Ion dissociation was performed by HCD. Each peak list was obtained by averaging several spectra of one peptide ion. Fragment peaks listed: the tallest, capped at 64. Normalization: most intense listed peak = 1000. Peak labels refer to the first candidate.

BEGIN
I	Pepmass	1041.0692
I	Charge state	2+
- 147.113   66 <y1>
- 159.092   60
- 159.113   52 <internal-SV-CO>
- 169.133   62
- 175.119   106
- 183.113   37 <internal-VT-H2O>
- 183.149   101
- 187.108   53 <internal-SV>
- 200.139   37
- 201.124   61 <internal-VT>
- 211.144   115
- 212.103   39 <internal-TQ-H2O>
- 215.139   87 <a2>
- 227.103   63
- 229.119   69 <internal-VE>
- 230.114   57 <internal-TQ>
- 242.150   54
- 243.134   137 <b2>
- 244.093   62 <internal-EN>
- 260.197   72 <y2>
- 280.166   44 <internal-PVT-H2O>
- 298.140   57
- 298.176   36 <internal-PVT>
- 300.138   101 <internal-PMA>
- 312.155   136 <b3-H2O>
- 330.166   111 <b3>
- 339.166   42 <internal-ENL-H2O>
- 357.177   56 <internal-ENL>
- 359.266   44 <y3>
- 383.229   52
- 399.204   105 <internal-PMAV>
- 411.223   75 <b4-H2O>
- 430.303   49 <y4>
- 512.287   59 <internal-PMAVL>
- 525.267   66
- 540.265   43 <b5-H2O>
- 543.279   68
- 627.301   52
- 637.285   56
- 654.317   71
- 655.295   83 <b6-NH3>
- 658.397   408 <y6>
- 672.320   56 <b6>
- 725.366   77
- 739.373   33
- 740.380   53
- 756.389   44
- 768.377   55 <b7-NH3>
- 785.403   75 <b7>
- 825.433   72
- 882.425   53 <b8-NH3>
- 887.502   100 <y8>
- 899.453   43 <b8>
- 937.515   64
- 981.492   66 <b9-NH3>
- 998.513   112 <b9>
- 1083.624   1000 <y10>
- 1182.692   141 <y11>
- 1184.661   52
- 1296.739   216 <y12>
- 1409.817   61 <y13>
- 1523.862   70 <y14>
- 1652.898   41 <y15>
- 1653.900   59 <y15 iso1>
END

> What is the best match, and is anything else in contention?
LESVENLNVPVTQPMAVLK, confident, 99%

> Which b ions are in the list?
b2, b3, b6, b7, b8 and b9.